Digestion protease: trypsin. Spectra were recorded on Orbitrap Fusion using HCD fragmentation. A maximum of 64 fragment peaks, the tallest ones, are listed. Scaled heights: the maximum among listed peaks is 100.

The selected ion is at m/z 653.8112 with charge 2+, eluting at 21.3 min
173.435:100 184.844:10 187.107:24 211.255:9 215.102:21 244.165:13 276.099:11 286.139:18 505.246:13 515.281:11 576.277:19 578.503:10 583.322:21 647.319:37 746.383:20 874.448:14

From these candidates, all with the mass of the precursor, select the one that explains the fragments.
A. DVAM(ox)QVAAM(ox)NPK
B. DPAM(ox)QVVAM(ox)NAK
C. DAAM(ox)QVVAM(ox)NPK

A

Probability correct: 99%
Annotated peaks: 647.319 y6; 187.107 a2; 583.322 y6-CH4SO; 215.102 b2; 746.383 y7; 576.277 y5; 286.139 b3; 874.448 y8; 505.246 y4; 244.165 y2; 276.099 internal M(ox)Q